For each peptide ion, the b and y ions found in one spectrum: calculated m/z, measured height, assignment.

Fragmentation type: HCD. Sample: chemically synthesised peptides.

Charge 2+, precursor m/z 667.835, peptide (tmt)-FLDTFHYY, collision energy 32
182.081(20) = y1;345.145(90) = y2;377.239(30) = b1;482.203(90) = y3;490.323(30) = b2;495.766(430) = b6²⁺;577.298(90) = b7²⁺;605.350(230) = b3;
706.397(340) = b4;730.320(20) = y5;853.466(1000) = b5;990.525(80) = b6

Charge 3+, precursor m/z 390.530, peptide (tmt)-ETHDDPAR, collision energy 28
172.108(30) = y3²⁺;175.119(190) = y1;299.163(330) = b3²⁺;343.209(1000) = y3;355.664(90) = y6²⁺;356.677(380) = b4²⁺;359.213(190) = b1;406.188(140) = y7²⁺;
414.190(1000) = b5²⁺;458.236(170) = y4;460.260(320) = b2;462.717(60) = b6²⁺;573.263(450) = y5;597.319(40) = b3;827.373(40) = b5

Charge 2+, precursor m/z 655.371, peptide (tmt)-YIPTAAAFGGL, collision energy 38
132.102(240) = y1;189.123(190) = y2;246.145(152) = y3;393.234(494) = b1;506.318(987) = b2;704.418(316) = b4;775.455(1000) = b5;846.492(696) = b6;
917.529(607) = b7

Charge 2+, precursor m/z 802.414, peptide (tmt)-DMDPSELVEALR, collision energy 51
175.119(580) = y1;288.203(60) = y2;345.197(660) = b1;359.240(170) = y3;476.238(160) = b2;488.283(40) = y4;587.351(20) = y5;591.265(1000) = b3;
688.317(50) = b4;700.435(50) = y6;775.349(110) = b5;829.478(10) = y7;904.392(220) = b6;916.510(10) = y8;1013.563(90) = y9;1017.476(30) = b7

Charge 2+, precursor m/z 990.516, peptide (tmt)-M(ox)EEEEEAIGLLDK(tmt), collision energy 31
376.276(1000) = y1;377.206(100) = b1;491.303(190) = y2;506.248(70) = b2;604.387(190) = y3;635.291(70) = b3;717.471(60) = y4;764.333(90) = b4;
774.492(550) = y5;887.576(160) = y6;893.376(60) = b5;1022.419(160) = b6;1087.656(130) = y8;1093.456(170) = b7;1206.540(210) = b8;1216.699(120) = y9;
1263.561(70) = b9;1345.741(90) = y10;1376.645(60) = b10;1474.784(90) = y11;1489.729(50) = b11;1603.826(80) = y12;1604.756(210) = b12

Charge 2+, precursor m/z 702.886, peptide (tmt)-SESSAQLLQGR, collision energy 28
175.119(650) = y1;232.140(310) = y2;317.202(560) = b1;360.199(270) = y3;446.245(1000) = b2;473.283(220) = y4;533.277(280) = b3;586.367(190) = y5;
620.309(300) = b4;691.346(390) = b5;714.426(190) = y6;819.405(830) = b6;872.495(190) = y8;932.489(620) = b7;959.527(430) = y9;1045.573(430) = b8;
1173.631(120) = b9

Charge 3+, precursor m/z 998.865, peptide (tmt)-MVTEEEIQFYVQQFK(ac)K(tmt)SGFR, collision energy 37
175.119(180) = y1;322.187(20) = y2;361.211(560) = b1;379.209(110) = y3;412.253(40) = y5²⁺;460.279(340) = b2;466.241(210) = y4;497.306(60) = y6²⁺;
561.327(180) = b3;570.840(50) = y7²⁺;634.869(70) = y8²⁺;690.369(340) = b4;698.899(150) = y9²⁺;748.433(140) = y10²⁺;819.412(380) = b5;823.499(120) = y5;
829.964(110) = y11²⁺;903.499(120) = y12²⁺;948.455(1000) = b6;967.528(130) = y13²⁺;1024.070(90) = y14²⁺;1061.539(360) = b7;1088.591(40) = y15²⁺;1140.673(130) = y7;
1153.113(60) = y16²⁺;1189.597(310) = b8;1217.634(20) = y17²⁺;1268.158(100) = y18²⁺;1308.693(30) = b17²⁺;1317.692(70) = y19²⁺;1336.666(120) = b9;1396.790(210) = y9;
1410.738(80) = b19²⁺;1495.858(140) = y10;1499.729(40) = b10;1598.797(30) = b11;1658.922(70) = y11;1805.990(30) = y12;1934.049(20) = y13

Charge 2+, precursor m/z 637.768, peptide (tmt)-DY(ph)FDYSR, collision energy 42
175.119(660) = y1;262.151(200) = y2;345.197(370) = b1;425.214(1000) = y3;540.241(70) = y4;588.227(280) = b2;687.310(50) = y5;735.295(150) = b3;
850.322(680) = b4;930.339(100) = y6;1013.385(30) = b5

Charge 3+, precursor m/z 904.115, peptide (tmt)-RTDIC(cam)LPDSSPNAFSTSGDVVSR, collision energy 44
175.119(400) = y1;193.639(20) = b1²⁺;262.151(140) = y2;301.677(1000) = b3²⁺;358.219(80) = b4²⁺;361.219(100) = y3;386.271(100) = b1;438.234(380) = b5²⁺;
460.288(610) = y4;487.319(60) = b2;494.776(80) = b6²⁺;543.302(20) = b7²⁺;575.315(40) = y5;600.816(230) = b8²⁺;602.346(610) = b3;632.336(80) = y6;
715.430(130) = b4;719.368(120) = y7;820.416(110) = y8;875.461(150) = b5;907.448(260) = y9;988.545(90) = b6;1054.516(110) = y10;1125.553(60) = y11;
1200.624(190) = b8;1239.596(20) = y12;1287.656(30) = b9;1336.649(50) = y13;1510.713(20) = y15

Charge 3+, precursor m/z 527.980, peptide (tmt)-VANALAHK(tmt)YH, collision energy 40
156.077(610) = y1;319.140(110) = y2;329.239(90) = b1;338.703(40) = y3²⁺;400.276(1000) = b2;407.232(70) = y4²⁺;442.751(30) = y5²⁺;453.772(40) = b7²⁺;
514.319(310) = b3;585.356(430) = b4;632.401(70) = b8²⁺;676.398(110) = y3;698.440(220) = b5;713.932(20) = b9²⁺;769.477(220) = b6;813.457(30) = y4;
884.494(40) = y5;906.536(20) = b7